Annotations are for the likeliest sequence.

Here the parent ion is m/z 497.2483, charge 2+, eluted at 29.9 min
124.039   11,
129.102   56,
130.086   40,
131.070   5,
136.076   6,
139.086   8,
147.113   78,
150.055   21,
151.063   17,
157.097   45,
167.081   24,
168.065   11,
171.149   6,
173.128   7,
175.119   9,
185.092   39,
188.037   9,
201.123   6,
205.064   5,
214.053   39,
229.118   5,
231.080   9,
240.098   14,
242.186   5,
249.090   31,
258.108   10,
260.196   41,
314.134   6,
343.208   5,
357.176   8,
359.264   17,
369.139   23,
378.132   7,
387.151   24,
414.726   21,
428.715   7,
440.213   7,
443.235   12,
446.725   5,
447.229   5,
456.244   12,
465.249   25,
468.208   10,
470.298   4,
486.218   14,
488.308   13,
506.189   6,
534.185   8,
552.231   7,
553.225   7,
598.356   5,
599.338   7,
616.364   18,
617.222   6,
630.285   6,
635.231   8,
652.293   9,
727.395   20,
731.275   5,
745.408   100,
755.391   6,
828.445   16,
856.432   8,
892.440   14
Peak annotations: {"129.102": "y(1)-H2O", "130.086": "y(1)-NH3", "147.113": "y(1)", "185.092": "b(2)-CH4SO", "201.123": "EV-CO internal", "229.118": "EV internal", "231.080": "b(2)-H2O", "240.098": "EQ-H2O internal", "242.186": "y(2)-H2O", "249.090": "b(2)", "258.108": "EQ internal", "260.196": "y(2)", "314.134": "b(3)-CH4SO", "357.176": "QEV internal", "359.264": "y(3)", "369.139": "EQE-H2O internal", "378.132": "b(3)", "387.151": "EQE internal", "414.726": "y(7)-CH4SO 2+", "446.725": "y(7) 2+", "447.229": "y(7) 2+ isotope", "465.249": "prec-CH4SO 2+", "470.298": "y(4)-H2O", "486.218": "EQEV internal", "488.308": "y(4)", "506.189": "b(4)", "534.185": "M[+15.9949]EQE internal", "598.356": "y(5)-H2O", "599.338": "y(5)-NH3", "616.364": "y(5)", "617.222": "b(5)-H2O", "635.231": "b(5)", "727.395": "y(6)-H2O", "745.408": "y(6)", "828.445": "y(7)-CH4SO", "892.440": "y(7)"}
Match: TM[+15.9949]EQEVLK, 99%
Modifications: oxidation on M2 | Precursor mass error: -2.8 ppm | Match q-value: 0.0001

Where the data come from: The sample was prepared from Marchantia polymorpha. The peptides result from digestion with trypsin. Fragmentation: HCD; instrument: Orbitrap Exploris 480.